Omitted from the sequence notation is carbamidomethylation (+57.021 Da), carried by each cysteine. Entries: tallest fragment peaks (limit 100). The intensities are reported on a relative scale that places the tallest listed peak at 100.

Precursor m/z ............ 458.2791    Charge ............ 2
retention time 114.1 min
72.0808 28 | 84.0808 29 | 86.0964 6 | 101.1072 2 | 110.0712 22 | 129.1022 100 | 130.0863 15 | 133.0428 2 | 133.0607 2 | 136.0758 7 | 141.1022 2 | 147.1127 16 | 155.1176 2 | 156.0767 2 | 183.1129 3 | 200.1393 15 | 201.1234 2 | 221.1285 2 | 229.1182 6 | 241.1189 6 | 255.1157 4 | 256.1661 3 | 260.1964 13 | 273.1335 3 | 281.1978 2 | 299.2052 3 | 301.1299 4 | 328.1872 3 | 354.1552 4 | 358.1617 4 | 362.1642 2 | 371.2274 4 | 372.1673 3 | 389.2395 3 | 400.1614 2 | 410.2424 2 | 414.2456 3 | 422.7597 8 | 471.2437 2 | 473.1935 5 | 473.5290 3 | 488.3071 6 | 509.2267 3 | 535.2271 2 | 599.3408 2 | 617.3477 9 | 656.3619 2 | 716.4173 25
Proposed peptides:
* AKVEVELK: confident
Modified residues: none | Calculated mass: 914.5437 Da | Precursor error: -0.0 ppm | Matched intensity: 78% | Order not shown by the fragments: none
Annotation: 72.0808 [imm. V] | 84.0808 [imm. K-NH3] | 86.0964 [imm. L/I] | 101.1072 [imm. K] | 129.1022 [y1-H2O] | 130.0863 [y1-NH3] | 147.1127 [y1] | 183.1129 [b2-NH3] | 200.1393 [b2] | 201.1234 [internal-VE-CO] | 229.1182 [internal-VE] | 260.1964 [y2] | 281.1978 [b3-H2O] | 299.2052 [b3] | 328.1872 [internal-VEV] | 358.1617 [internal-EVE] | 371.2274 [y3-H2O] | 389.2395 [y3] | 410.2424 [b4-H2O] | 414.2456 [y7-NH3++] | 422.7597 [y7++] | 471.2437 [internal-EVEL] | 488.3071 [y4] | 599.3408 [y5-H2O] | 617.3477 [y5] | 656.3619 [b6] | 716.4173 [y6]

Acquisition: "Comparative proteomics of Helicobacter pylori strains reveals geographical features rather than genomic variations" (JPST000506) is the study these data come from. Experimental condition: organism: Helicobacter pylori. Digestion enzyme: trypsin.